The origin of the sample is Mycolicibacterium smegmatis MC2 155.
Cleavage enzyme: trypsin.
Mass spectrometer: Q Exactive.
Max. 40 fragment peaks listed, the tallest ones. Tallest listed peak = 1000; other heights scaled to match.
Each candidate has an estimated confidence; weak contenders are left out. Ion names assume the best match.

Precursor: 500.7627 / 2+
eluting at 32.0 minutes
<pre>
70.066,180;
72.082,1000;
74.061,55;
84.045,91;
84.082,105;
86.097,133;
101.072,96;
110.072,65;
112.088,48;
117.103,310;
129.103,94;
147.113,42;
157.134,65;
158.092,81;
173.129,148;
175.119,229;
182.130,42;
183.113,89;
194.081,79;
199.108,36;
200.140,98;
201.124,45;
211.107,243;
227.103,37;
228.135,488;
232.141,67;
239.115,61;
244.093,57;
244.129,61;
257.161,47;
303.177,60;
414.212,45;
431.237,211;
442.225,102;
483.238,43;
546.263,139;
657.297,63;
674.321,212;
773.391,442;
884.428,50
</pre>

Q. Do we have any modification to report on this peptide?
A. No modification to report.

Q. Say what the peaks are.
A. y1 +R at 175.119, y2 +G at 232.141, y3 +A at 303.177, y4 +Q at 431.237, y5 +D at 546.263, y6 +Q at 674.321, y7 +V at 773.391, b2 +VQ at 228.135, y1-NH3 at 158.092, y4-NH3 at 414.212, y6-NH3 at 657.297, y8-NH3 at 884.428, y8-H2O^2 at 442.225, b2-NH3 at 211.107, a2 at 200.140, internal-QD at 244.093, immonium V at 72.082, immonium Q-NH3 at 84.045, immonium Q at 101.072, immonium R-NH3 at 112.088

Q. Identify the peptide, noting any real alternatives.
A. VQVQDQAGR
Conf.: high, 99%

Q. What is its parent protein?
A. Tryptophan synthase beta chain (trpB, I7G1G4), residues 236 to 244.

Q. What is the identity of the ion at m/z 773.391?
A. m/z 773.391 is y7: the last 7 residues (VQDQAGR), charge 1+.

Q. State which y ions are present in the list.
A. y1, y2, y3, y4, y5, y6 and y7.